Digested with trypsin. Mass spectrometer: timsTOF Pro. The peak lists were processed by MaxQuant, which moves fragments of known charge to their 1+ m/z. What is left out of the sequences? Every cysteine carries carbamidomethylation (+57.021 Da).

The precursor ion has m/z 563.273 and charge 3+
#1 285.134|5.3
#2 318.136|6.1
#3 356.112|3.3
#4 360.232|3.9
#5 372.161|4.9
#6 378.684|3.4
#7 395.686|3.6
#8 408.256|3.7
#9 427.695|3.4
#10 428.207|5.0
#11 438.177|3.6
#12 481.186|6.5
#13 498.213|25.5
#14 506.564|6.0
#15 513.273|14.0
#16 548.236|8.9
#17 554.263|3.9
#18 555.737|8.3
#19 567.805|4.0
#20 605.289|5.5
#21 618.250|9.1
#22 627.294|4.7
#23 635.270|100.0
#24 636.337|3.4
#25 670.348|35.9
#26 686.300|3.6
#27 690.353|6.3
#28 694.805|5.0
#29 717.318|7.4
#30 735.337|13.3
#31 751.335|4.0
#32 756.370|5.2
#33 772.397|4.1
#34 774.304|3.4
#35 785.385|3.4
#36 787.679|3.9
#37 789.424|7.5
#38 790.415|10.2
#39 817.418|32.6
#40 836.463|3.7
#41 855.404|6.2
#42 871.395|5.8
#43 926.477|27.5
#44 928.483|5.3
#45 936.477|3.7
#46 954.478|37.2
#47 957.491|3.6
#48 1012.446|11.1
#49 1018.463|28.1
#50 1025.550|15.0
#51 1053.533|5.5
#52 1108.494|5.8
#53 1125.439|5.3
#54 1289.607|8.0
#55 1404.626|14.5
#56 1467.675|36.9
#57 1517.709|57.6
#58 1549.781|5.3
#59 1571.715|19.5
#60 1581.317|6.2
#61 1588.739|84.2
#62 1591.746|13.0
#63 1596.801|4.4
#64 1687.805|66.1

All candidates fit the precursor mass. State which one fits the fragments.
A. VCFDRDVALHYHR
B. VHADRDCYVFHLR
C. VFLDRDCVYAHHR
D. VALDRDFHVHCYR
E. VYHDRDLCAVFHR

VALDRDFHVHCYR, listed as D.

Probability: 99%
Fragment ions:
285.13: FH internal
318.14: y4 2+
427.70: y6-NH3 2+
481.19: y3-NH3
498.21: y3
618.25: y4-NH3
635.27: y4
670.35: b6
717.32: y5-NH3
789.42: a7
817.42: b7
871.40: y6
926.48: a8
936.48: b8-H2O
954.48: b8
1018.46: y7
1025.55: a9
1053.53: b9
1289.61: y9
1404.63: y10
1517.71: y11
1571.72: y12-NH3
1588.74: y12
1687.81: precursor